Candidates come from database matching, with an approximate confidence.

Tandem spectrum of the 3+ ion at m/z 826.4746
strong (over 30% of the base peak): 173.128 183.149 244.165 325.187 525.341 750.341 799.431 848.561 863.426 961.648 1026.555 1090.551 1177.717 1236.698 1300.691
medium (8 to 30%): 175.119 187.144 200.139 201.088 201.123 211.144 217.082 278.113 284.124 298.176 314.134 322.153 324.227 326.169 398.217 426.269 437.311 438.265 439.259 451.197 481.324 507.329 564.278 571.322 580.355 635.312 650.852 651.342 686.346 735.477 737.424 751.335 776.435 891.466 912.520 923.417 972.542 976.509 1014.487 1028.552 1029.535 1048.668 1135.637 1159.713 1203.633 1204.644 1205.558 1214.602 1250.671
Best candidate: SPIKVPLLLSEPINIIDALEM[+15.9949]R [0.99]
Modifications: oxidation on M21
Calculated monoisotopic mass: 2476.3975 Da
Error: +1.8 ppm
Explained intensity: 78%
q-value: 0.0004
Protein: Apolipoprotein B-100 (APOB, P04114)
Species: Homo sapiens
Termini: one end was not made by the enzyme
Residues the ladder does not order: S1-I3, P6-L7
Fragment assignments:
mz,ion
863.426,y7
1090.551,y9
1300.691,y11
848.561,b8
750.341,y6
1177.717,b11
1236.698,y11-CH4SO
799.431,y7-CH4SO
525.341,b5
325.187,int. PIN
173.128,int. LS-CO
1026.555,y18^2+
183.149,int. PI-CO
961.648,b9
635.312,y5
976.509,y8
686.346,y6-CH4SO
211.144,int. PI
201.123,int. LS
217.082,int. SE
735.477,b7
571.322,y5-CH4SO
650.852,y11^2+
451.197,y3
1204.644,y10 isotope
1203.633,y10
1159.713,b11-H2O
481.324,b9^2+
564.278,y4
324.227,int. PLL
322.153,y2
314.134,int. SEP
437.311,int. PLLL
298.176,b3
507.329,b5-H2O
426.269,b4
1048.668,b10
580.355,b11-H2O^2+
175.119,y1

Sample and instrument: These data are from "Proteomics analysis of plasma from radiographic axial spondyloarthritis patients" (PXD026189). The biological material was derived from Homo sapiens. Peptides were produced with trypsin as the protease. Recorded on Q Exactive HF.